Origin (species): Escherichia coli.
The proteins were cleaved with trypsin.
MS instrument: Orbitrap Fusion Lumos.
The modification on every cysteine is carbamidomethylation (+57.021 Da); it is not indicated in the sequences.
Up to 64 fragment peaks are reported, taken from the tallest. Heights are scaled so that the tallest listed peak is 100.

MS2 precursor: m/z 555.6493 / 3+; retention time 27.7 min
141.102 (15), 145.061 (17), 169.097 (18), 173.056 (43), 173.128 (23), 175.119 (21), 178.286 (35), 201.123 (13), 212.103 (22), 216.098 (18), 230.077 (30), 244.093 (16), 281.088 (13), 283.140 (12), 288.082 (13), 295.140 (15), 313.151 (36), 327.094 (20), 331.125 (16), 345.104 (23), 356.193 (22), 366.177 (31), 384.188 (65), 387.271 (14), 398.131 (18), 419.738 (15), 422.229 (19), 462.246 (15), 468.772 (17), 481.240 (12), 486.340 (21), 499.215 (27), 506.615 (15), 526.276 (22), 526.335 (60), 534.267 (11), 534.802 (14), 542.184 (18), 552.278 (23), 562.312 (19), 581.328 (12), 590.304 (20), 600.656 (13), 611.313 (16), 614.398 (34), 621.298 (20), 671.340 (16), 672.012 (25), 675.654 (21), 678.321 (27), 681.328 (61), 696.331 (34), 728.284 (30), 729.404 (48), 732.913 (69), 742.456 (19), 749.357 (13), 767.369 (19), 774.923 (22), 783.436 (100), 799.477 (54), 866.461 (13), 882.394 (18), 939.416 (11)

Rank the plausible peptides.
- VTFRPQHGQQVLVR [firm]

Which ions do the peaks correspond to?
173.13 (a2) | 175.12 (y1) | 201.12 (b2) | 356.19 (int. QQV) | 387.27 (y3) | 462.25 (b8 2+) | 468.77 (y8 2+) | 486.34 (y4) | 526.28 (b9 2+) | 581.33 (y10 2+) | 590.30 (b10 2+) | 614.40 (y5) | 729.40 (b6) | 732.91 (y12 2+) | 742.46 (y6) | 774.92 (y13-NH3 2+) | 783.44 (y13 2+) | 799.48 (y7) | 866.46 (b7)

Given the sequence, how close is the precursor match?
The calculated m/z comes out at 555.6496, for an error of -0.6 ppm.

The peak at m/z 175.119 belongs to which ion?
m/z: 175.119 | Ion: y1 | Description: the last residue (R), charge 1+